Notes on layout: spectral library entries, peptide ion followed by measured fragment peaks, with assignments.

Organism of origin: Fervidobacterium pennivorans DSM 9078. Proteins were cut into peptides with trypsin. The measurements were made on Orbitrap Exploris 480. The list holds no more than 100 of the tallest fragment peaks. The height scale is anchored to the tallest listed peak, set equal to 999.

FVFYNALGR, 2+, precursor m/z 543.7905
120.081=999 "imm F"; 122.982=11; 129.102=99; 129.113=14 "imm R"; 136.076=152 "imm Y"; 136.089=16; 147.113=26; 157.108=24 "y1-H2O+";
158.093=32 "y1-NH3+"; 159.091=12; 172.108=17; 173.129=12; 175.118=111 "y1+"; 183.150=32; 185.165=409; 187.106=15;
187.143=12; 201.124=26; 202.082=43; 203.066=16; 211.144=20; 213.159=104; 215.114=18 "y2-NH3+"; 215.139=114;
215.163=23; 219.149=696 "a2+"; 226.119=11; 226.538=168; 226.569=128; 227.176=12; 229.118=24; 232.139=65 "y2+";
242.150=13 "internal ALG"; 247.144=255 "b2+"; 251.103=25; 261.157=21; 278.114=21 "internal YN"; 281.226=15; 283.143=108 "internal FY-CO"; 285.192=15;
298.140=47; 301.149=28; 311.138=29 "internal FY"; 316.149=30; 326.171=14; 328.194=31 "y3-NH3+"; 329.188=23; 345.222=62 "y3+";
349.148=25 "internal YNA"; 383.241=19; 384.237=11; 397.207=27; 399.221=22; 415.216=26; 416.270=60; 425.182=27 "internal FYN";
425.250=42; 429.230=18; 430.235=23; 437.255=15; 442.276=145; 443.279=207; 469.259=12; 496.223=34;
498.284=14; 512.292=13; 513.279=37 "y5-NH3+"; 529.306=13; 530.303=225 "y5+"; 555.360=61; 556.364=89; 668.439=16;
669.451=35; 676.339=17 "y6-NH3+"; 693.365=299 "y6+"; 721.320=15; 755.475=34; 756.474=97; 757.484=159; 785.430=17;
823.417=24; 840.434=825 "y7+"; 853.498=22; 854.496=35; 870.504=42; 871.504=247; 872.508=522; 884.497=14;
939.491=67; 985.590=37
Probability: 99%

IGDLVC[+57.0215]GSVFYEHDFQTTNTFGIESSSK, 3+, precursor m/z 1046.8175
120.081=91 "imm F"; 120.542=31; 125.071=50; 129.102=60 "y1-H2O+"; 133.043=57 "imm C(cam)"; 143.119=54 "a2+"; 143.882=31; 147.112=50 "y1+";
171.111=54 "b2+"; 175.118=69; 183.111=35; 183.149=48; 185.163=52; 201.124=53; 211.144=33; 213.159=74;
216.099=40; 226.531=253; 226.563=708; 229.118=75; 229.154=62; 232.118=42; 234.144=34 "y2+"; 235.152=34;
246.126=37; 256.052=34; 272.069=57; 272.171=56; 276.100=109; 277.107=31; 286.139=999 "b3+"; 321.176=62 "y3+";
340.185=77; 356.157=43; 371.227=340 "a4+"; 385.205=220 "internal GDLV"; 386.152=44; 399.223=245 "b4+"; 408.207=198 "y4+"; 425.274=38;
446.173=61; 452.289=40; 453.273=67; 470.297=107 "a5+"; 498.290=65 "b5+"; 499.300=34; 519.245=41 "y5-H2O+"; 531.268=65;
537.245=173 "y5+"; 554.167=48; 692.278=39; 707.355=229 "y7+"; 708.342=43; 741.368=44; 840.330=40; 851.373=46;
854.425=102 "y8+"; 899.912=64 "y16++"; 900.420=115 "y16++ isotope"; 935.397=68; 955.469=162 "y9+"; 956.452=60; 980.419=43; 1014.569=103;
1015.560=45; 1031.450=38; 1048.582=552; 1069.511=123 "y10+"; 1119.499=128 "y19++"; 1154.509=56; 1169.532=56; 1170.543=164 "y11+";
1210.544=60; 1212.509=53; 1232.080=46; 1232.560=48 "y22-NH3++"; 1241.049=129 "y22++"; 1241.568=163; 1242.053=144; 1271.598=147 "y12+";
1312.084=57 "y23-H2O++"; 1312.553=127 "y23-NH3++"; 1313.072=142; 1314.055=48; 1321.108=254; 1321.586=416; 1362.087=46 "y24-NH3++"; 1370.596=173 "y24++";
1371.580=82; 1399.651=60 "y13+"; 1400.673=51; 1546.723=50 "y14+"; 1547.764=70; 1661.772=64 "y15+"; 1662.757=72; 1798.832=72 "y16+";
1800.766=52; 1927.879=52 "y17+"; 2091.904=48
Probability: 99%

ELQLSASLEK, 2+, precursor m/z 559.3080
120.081=119; 129.066=59; 129.102=999 "y1-H2O+"; 130.086=89 "y1-NH3+"; 131.118=392; 133.043=68; 136.076=690; 147.113=142 "y1+";
155.081=109; 155.118=197; 157.134=159; 158.092=87; 173.128=156; 175.119=397; 182.128=181; 183.113=438;
185.128=71; 186.087=61; 187.144=63; 193.097=64; 197.128=237; 199.071=74; 200.139=278; 201.123=145;
203.121=139; 210.124=67; 211.107=89; 215.139=294 "a2+"; 217.082=55; 221.092=262; 225.123=116 "b2-H2O+"; 226.082=65;
226.552=263; 228.171=70; 229.118=59; 231.117=102; 240.135=108; 242.113=90; 242.150=64; 243.134=100 "b2+";
244.093=234; 246.127=69; 257.096=74; 258.144=95 "y2-H2O+"; 274.123=124; 276.156=74 "y2+"; 304.162=63; 311.171=83;
314.098=121; 325.150=57; 332.110=97; 339.166=62; 353.183=209 "b3-H2O+"; 357.176=87; 357.249=78; 386.202=61;
403.230=95; 413.166=60; 414.240=72; 429.240=75 "y8-H2O++"; 433.208=66; 476.271=64 "y4+"; 482.770=58; 504.278=179;
509.287=64; 524.199=88; 541.219=176; 542.213=104; 542.324=81; 547.298=91; 591.309=973; 625.331=83;
634.339=280 "y6+"; 640.296=120; 641.286=107; 657.327=56; 682.351=464; 699.380=109; 704.397=279; 724.369=61;
747.424=205 "y7+"; 768.391=56; 775.429=275; 783.398=473; 787.428=92; 810.452=64; 827.471=554; 829.467=74;
858.457=111 "y8-NH3+"; 875.479=82 "y8+"; 883.412=119; 886.491=95; 889.475=462; 896.485=96; 953.505=253 "b9-H2O+"; 954.489=200 "b9-NH3+";
955.465=81; 964.525=130; 1017.564=174; 1047.546=56
Probability: 99%